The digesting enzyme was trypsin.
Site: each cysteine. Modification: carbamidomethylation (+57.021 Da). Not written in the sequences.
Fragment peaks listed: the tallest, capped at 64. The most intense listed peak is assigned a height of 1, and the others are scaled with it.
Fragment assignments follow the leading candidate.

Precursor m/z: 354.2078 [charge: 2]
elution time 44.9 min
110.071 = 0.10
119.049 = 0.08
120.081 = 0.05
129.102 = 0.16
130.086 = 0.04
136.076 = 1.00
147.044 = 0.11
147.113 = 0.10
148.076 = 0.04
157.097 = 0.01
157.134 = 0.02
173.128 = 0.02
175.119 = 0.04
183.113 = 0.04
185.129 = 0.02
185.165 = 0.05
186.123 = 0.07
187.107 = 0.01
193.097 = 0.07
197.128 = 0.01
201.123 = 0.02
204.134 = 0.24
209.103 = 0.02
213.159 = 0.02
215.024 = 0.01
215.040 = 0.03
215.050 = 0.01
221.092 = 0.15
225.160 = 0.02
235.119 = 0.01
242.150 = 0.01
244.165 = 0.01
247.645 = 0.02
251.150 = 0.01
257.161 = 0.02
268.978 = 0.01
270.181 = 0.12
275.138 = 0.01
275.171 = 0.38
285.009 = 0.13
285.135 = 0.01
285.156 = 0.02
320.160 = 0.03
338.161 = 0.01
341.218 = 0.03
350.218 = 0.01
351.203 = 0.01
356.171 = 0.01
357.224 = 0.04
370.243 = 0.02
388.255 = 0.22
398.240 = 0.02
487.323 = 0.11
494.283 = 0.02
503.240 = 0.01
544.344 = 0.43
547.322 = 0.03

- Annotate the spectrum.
  147.113  y1+
204.134  y2+
275.171  y3+
388.255  y4+
487.323  y5+
244.165  y5++
544.344  y6+
221.092  b2+
320.160  b3+
129.102  y1-H2O+
130.086  y1-NH3+
186.123  y2-H2O+
187.107  y2-NH3+
257.161  y3-H2O+
370.243  y4-H2O+
193.097  a2+
157.097  int(GV)
157.134  int(IA-CO)
185.129  int(IA)
185.165  int(VI-CO)
213.159  int(VI)
242.150  int(IAG)
270.181  int(GVI)
341.218  int(GVIA)
136.076  imm. Y

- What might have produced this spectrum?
  1. YGVIAGK 99%

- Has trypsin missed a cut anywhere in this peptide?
  Zero missed sites.

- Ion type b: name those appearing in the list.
  b2 and b3.

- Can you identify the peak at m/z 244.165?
  Peak at m/z 244.165, assigned y5++: the last 5 residues (VIAGK), charge 2+.